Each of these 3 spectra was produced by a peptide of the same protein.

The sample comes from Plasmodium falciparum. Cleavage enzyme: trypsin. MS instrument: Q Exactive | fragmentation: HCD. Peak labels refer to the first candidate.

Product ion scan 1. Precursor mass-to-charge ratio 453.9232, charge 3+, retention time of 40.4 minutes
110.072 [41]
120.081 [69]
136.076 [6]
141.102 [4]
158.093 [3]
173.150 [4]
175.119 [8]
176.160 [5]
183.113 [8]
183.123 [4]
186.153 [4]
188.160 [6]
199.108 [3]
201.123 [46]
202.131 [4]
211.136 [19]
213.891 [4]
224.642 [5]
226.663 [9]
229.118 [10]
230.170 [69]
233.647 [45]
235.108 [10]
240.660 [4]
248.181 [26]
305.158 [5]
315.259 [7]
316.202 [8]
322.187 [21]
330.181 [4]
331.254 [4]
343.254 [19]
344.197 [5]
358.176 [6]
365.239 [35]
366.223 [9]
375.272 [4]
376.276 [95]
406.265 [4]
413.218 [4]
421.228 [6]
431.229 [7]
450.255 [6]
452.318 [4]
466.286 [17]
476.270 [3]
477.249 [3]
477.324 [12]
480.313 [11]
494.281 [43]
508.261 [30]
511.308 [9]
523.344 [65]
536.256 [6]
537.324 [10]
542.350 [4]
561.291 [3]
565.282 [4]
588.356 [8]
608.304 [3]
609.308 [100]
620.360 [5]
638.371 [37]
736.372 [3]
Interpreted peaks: 376.28 y1+, 523.34 y2+, 638.37 y3+, 494.28 b2+, 609.31 b3+, 620.36 y3-H2O+, 476.27 b2-H2O+, 466.29 a2+, 201.12 DL-CO internal, 229.12 DL internal, 120.08 F immonium, 136.08 Y immonium, 230.17 cleaved tag
First choice: (tmt)-TYDLDFK(tmt)
Reliability: fairly confident
Other contenders: none in contention

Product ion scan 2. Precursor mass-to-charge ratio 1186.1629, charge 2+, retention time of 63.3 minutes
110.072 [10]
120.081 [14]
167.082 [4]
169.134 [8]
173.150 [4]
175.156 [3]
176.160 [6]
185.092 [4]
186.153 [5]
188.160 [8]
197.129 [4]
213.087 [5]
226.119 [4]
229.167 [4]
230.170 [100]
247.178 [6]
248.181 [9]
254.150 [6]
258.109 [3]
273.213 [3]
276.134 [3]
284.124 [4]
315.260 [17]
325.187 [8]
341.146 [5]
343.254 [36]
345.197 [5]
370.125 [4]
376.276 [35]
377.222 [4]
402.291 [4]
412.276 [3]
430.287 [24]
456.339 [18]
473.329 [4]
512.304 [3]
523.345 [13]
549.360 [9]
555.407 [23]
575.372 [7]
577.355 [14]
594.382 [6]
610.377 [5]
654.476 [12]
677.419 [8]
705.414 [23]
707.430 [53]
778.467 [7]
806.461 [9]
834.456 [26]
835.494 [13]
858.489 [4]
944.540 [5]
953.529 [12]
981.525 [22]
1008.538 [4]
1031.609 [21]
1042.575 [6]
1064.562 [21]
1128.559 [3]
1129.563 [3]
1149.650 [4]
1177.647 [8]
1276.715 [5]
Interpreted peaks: 376.28 y1+, 523.35 y2+, 610.38 y3+, 707.43 y4+, 778.47 y5+, 835.49 y6+, 1031.61 y8+, 343.25 b1+, 430.29 b2+, 577.36 b3+, 705.41 b4+, 834.46 b5+, 981.53 b6+, 1128.56 b7+, 412.28 b2-H2O+, 1064.56 b7-CH4SO+, 1276.72 b9-CH4SO+, 315.26 a1+, 402.29 a2+, 549.36 a3+, 677.42 a4+, 806.46 a5+, 953.53 a6+, 1177.65 p-NH3++, 167.08 PS-H2O internal, 169.13 VP-CO internal, 185.09 PS internal, 197.13 VP internal, 226.12 GAP internal, 254.15 PVG internal, 258.11 QE internal, 276.13 FQ internal, 325.19 PVGA internal, 120.08 F immonium, 230.17 cleaved tag, 1129.56 b7+ 13C
First choice: (tmt)-LSFQEFM(ox)IVPVGAPSFK(tmt)
Reliability: confident
Other contenders: none in contention

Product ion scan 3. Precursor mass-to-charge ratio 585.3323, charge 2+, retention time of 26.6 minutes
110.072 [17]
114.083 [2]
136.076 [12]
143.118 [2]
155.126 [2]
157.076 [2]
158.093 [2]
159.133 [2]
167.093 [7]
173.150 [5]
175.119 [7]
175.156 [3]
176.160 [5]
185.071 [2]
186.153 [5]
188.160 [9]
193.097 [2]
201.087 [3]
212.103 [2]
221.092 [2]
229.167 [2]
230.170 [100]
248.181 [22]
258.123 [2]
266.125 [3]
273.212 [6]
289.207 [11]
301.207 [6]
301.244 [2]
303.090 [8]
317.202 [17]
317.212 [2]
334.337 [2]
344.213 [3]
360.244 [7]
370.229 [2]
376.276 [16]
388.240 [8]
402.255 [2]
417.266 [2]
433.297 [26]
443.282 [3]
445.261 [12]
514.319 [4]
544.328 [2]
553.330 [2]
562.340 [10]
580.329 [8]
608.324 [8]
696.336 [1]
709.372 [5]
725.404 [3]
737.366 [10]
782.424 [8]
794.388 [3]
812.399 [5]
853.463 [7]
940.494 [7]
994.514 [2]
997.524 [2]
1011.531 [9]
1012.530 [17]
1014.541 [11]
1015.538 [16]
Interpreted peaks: 376.28 y1+, 433.30 y2+, 562.34 y3+, 725.40 y4+, 782.42 y5+, 853.46 y6+, 317.20 b1+, 388.24 b2+, 445.26 b3+, 608.32 b4+, 737.37 b5+, 794.39 b6+, 544.33 y3-H2O+, 370.23 b2-H2O+, 289.21 a1+, 360.24 a2+, 417.27 a3+, 580.33 a4+, 709.37 a5+, 136.08 Y immonium, 230.17 cleaved tag
First choice: (tmt)-SAGYEGK(tmt)
Reliability: confident
Other contenders: none in contention

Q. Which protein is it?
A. Enolase (ENO, Q27727).

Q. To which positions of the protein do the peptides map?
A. LSFQEFMIVPVGAPSFK (171-187), SAGYEGK (241-247), TYDLDFK (266-272).

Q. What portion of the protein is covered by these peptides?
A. 7% coverage, from 31 of 446 residues.